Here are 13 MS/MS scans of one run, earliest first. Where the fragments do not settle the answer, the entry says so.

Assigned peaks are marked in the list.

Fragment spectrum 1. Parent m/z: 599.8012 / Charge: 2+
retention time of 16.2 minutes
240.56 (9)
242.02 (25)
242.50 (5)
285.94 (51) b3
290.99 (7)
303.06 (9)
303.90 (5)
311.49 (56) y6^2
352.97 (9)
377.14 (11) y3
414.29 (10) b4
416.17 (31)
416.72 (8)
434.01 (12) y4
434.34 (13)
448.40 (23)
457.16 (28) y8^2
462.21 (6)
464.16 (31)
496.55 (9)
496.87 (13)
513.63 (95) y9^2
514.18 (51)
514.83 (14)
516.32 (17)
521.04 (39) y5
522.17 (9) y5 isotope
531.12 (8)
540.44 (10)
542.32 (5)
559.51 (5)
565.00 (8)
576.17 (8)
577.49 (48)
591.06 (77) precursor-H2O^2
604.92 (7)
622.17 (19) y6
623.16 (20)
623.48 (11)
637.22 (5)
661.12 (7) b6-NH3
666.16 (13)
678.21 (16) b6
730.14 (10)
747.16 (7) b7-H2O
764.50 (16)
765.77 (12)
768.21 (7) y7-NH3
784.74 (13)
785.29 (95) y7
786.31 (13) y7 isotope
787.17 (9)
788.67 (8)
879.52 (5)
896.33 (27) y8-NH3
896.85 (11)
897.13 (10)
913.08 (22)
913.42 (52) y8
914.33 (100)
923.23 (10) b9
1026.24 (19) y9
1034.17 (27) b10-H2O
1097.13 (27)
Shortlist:
1) TAIQYTSGTEK - 99%
Formula: C51H83N13O20 | Matched intensity: 50% | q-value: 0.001 | Precursor neutral mass: 1197.588 Da

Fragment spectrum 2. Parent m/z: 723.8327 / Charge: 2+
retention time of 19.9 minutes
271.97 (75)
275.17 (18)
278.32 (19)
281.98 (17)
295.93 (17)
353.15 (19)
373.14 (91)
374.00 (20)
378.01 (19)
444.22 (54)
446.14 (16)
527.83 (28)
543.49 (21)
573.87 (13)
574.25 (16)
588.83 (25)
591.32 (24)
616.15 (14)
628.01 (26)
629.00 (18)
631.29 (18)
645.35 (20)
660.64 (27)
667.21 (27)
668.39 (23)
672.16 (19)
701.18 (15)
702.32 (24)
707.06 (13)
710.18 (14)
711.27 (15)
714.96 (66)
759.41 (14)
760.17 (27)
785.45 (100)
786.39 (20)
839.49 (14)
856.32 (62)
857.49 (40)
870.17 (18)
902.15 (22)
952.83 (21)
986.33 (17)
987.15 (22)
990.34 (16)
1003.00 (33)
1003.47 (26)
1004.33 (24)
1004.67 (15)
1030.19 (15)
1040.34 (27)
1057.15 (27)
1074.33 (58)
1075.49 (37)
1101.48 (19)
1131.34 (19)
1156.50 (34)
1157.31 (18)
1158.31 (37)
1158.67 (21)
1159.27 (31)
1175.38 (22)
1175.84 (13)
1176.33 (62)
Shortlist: unidentified
Precursor neutral mass: 1445.651 Da

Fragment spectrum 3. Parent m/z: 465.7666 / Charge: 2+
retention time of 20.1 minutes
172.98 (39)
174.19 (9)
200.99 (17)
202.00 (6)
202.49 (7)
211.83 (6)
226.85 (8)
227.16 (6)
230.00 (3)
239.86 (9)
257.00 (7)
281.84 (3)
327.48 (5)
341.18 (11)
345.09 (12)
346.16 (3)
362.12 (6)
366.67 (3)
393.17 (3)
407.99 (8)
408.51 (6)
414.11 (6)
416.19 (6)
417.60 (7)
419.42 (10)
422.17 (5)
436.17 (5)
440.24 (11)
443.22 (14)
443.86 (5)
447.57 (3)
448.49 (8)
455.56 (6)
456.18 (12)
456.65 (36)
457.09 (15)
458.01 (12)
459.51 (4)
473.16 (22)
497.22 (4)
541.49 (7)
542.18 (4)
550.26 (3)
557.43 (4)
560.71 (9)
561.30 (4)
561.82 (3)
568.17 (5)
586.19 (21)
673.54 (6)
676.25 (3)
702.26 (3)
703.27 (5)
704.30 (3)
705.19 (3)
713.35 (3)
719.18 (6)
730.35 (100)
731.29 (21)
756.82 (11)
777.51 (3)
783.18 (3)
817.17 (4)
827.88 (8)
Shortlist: none found
Precursor neutral mass: 929.519 Da

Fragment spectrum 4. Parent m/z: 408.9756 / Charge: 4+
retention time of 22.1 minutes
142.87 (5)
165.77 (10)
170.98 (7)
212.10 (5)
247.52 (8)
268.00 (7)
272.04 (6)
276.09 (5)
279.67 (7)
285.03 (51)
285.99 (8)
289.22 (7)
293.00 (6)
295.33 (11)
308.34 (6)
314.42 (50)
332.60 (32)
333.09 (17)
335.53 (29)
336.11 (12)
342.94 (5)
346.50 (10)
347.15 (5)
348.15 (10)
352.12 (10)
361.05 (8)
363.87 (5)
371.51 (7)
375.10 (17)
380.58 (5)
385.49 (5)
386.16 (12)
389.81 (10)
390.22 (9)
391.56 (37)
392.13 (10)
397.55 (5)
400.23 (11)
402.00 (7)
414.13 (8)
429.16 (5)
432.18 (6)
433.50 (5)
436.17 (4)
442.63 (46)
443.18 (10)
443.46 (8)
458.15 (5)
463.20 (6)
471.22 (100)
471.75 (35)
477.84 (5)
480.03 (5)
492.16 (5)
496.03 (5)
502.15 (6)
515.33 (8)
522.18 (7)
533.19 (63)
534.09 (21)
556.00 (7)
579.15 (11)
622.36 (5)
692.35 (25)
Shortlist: not identified
Precursor neutral mass: 1631.873 Da

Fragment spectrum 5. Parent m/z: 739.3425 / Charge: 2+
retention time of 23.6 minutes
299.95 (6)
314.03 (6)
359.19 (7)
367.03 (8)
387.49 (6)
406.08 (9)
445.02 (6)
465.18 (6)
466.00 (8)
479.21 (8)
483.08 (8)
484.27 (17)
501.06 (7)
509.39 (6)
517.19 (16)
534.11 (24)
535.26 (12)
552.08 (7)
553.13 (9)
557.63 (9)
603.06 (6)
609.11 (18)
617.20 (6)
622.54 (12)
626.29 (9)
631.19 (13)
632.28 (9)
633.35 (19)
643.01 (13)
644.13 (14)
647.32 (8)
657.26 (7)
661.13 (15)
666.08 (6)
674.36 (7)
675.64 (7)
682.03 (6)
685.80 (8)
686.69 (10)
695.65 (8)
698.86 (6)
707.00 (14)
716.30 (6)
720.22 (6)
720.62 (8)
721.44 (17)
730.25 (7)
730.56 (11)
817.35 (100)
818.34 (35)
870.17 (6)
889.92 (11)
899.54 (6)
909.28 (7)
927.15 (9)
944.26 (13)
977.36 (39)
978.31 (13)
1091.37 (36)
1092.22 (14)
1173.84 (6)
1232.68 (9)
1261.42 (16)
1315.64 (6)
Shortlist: unidentified
Precursor neutral mass: 1476.670 Da

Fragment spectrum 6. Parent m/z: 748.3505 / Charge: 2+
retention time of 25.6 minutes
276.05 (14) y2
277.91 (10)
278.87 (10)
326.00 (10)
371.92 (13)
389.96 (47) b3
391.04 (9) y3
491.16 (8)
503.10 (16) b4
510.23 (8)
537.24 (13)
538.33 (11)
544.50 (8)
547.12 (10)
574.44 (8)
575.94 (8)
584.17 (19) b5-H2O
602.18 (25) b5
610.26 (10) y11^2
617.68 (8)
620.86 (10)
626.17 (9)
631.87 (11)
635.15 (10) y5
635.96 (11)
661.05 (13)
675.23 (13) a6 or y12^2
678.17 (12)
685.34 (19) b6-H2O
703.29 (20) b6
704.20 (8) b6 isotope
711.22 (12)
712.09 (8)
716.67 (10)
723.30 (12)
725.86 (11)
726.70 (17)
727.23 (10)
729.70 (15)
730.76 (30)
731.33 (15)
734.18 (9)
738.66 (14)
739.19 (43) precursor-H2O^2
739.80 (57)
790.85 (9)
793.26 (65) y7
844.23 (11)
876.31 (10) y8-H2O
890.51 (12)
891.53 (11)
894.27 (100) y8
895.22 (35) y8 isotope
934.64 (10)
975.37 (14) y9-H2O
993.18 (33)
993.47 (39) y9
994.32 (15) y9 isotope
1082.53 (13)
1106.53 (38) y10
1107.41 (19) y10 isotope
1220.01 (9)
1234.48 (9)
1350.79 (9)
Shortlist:
1) M(ox)ELLVTGTEDDTR - 99%
Formula: C60H102N16O26S | Matched intensity: 52% | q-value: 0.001 | Precursor neutral mass: 1494.686 Da

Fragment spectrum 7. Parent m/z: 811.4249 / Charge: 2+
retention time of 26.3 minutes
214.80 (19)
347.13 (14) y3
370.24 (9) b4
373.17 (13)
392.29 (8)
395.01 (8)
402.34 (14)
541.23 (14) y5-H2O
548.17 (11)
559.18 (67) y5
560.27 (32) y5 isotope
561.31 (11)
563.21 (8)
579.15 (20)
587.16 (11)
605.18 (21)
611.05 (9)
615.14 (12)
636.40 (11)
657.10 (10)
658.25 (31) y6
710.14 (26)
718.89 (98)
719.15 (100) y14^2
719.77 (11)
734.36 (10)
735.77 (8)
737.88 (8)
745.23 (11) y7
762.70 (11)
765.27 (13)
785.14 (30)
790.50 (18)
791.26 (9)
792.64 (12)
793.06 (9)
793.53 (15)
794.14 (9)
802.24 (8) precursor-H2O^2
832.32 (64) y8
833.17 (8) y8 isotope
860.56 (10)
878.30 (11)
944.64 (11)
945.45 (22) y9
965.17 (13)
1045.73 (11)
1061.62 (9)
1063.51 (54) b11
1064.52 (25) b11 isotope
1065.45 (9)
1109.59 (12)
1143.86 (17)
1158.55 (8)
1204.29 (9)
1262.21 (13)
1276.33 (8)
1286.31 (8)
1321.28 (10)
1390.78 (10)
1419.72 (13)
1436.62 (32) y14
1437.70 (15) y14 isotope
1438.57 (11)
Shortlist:
1) GKPSGSYLSSVPDISK - 99%
Formula: C71H116N18O25 | Matched intensity: 43% | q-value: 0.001 | Precursor neutral mass: 1620.835 Da

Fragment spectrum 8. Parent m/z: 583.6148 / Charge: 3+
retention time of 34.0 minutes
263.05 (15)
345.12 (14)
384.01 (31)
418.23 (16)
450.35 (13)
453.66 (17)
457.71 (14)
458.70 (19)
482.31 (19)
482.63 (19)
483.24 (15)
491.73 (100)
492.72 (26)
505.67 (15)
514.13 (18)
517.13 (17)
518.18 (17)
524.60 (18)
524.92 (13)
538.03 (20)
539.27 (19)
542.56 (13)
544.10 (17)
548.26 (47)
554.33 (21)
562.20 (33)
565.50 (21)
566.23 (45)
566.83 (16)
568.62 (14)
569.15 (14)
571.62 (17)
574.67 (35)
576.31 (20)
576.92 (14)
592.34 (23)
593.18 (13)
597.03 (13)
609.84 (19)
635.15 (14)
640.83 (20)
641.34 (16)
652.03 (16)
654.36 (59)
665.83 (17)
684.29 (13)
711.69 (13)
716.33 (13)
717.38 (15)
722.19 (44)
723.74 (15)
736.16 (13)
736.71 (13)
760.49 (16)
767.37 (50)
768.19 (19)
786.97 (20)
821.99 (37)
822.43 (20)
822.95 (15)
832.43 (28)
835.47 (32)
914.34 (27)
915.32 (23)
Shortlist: none found
Precursor neutral mass: 1747.823 Da

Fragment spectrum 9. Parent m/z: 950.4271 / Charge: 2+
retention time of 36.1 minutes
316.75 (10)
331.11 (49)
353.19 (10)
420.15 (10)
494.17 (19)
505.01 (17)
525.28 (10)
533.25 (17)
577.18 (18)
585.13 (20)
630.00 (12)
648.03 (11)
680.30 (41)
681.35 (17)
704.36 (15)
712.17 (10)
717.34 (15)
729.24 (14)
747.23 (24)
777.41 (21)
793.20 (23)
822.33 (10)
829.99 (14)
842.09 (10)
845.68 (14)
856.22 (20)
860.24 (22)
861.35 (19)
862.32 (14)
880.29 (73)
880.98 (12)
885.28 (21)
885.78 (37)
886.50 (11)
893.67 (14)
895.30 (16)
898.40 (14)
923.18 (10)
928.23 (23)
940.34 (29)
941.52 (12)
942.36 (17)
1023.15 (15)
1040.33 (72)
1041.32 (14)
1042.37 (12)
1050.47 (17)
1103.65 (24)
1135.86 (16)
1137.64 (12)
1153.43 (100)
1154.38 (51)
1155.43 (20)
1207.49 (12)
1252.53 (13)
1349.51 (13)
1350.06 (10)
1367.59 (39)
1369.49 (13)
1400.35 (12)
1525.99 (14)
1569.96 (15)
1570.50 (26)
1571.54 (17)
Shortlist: no confident match
Precursor neutral mass: 1898.840 Da

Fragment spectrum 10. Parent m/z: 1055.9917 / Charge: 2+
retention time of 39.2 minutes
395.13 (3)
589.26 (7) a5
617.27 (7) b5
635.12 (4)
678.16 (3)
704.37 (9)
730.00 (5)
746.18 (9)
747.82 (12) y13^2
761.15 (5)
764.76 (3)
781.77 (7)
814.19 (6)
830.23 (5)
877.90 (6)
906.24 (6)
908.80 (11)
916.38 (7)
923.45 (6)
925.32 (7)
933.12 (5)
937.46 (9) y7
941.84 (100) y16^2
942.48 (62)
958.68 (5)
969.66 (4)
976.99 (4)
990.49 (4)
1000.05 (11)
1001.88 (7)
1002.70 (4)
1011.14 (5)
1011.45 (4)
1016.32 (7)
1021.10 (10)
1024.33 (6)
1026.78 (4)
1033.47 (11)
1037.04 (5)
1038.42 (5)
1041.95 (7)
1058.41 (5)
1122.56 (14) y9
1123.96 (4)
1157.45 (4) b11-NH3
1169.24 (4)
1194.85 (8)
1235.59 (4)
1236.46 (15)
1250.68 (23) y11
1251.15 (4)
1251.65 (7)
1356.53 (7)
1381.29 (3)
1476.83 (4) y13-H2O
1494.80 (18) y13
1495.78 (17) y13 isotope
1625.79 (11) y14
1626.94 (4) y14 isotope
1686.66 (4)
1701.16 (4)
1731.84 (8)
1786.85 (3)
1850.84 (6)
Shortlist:
1) DLPC(cam)MPFGAGQC(cam)FQLEIK - 90%
Formula: C93H143N23O27S3 | Matched intensity: 39% | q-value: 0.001 | Precursor neutral mass: 2109.969 Da

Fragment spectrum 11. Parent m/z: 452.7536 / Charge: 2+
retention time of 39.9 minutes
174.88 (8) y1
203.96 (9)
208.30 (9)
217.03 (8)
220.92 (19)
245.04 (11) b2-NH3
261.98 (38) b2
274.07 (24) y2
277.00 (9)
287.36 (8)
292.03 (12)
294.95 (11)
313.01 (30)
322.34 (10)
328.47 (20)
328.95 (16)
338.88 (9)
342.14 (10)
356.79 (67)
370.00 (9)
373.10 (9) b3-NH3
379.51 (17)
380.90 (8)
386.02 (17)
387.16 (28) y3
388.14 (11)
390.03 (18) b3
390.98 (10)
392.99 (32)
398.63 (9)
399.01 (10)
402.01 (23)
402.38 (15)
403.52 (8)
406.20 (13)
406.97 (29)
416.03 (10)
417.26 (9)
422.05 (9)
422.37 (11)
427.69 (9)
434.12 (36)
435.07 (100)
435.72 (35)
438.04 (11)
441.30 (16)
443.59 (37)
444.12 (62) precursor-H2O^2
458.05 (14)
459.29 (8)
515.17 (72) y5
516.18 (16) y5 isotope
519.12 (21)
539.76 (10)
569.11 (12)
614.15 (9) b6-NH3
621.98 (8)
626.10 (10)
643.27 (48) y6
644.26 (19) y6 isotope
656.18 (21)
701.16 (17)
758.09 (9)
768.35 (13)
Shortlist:
1) FNQGAIVR - 99%
Formula: C40H65N13O11 | Matched intensity: 29% | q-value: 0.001 | Precursor neutral mass: 903.493 Da

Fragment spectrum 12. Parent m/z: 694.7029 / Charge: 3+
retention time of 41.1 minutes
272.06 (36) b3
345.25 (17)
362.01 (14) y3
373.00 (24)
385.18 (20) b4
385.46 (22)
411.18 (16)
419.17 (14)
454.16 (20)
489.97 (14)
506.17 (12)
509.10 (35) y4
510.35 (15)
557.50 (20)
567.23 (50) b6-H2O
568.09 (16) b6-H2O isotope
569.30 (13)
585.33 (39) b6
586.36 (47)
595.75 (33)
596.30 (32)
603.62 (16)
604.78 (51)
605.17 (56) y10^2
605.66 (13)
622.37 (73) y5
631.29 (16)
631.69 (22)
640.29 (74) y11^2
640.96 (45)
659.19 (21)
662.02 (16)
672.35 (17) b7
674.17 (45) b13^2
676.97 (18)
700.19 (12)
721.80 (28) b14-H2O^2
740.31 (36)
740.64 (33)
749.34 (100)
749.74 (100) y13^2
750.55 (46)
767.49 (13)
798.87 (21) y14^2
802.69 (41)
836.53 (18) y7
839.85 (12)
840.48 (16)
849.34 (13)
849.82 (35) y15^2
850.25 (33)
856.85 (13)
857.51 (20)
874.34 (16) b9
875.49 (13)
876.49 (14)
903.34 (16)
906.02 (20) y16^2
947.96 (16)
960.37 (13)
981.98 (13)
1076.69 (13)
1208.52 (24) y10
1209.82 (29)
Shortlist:
1) GDVITVSMAPFQTILFQSK - 99%
Formula: C95H152N22O28S | Matched intensity: 42% | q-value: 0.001 | Precursor neutral mass: 2081.087 Da

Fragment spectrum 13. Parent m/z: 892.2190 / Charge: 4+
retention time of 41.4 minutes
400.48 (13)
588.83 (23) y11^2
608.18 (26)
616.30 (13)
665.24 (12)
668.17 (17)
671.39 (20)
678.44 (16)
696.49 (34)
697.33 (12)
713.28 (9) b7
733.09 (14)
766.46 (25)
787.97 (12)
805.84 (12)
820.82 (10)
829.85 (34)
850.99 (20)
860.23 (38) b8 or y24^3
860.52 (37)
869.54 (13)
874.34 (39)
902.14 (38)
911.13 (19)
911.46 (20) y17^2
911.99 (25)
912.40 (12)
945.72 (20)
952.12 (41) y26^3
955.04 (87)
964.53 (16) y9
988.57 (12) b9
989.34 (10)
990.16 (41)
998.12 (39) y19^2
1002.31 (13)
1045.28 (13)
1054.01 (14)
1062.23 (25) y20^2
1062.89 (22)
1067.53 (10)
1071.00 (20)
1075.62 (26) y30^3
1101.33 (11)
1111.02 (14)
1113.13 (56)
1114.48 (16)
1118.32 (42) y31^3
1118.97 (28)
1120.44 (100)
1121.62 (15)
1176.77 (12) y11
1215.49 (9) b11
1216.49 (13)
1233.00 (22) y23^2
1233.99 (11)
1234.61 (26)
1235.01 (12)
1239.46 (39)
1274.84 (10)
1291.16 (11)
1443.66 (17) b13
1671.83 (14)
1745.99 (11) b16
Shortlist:
1) NVEAGELFQINIDQSSPLFLSSPDGLQVLLHGK - 90%
Formula: C160H253N41O51 | Matched intensity: 25% | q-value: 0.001 | Precursor neutral mass: 3564.847 Da

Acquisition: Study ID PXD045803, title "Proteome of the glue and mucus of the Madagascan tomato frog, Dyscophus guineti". The sample originates from Dyscophus guineti. Recorded for this sample: time: adult. Proteins were digested with trypsin. For these measurements the instrument was Q Exactive. Fragment tolerance: 0.5 m/z.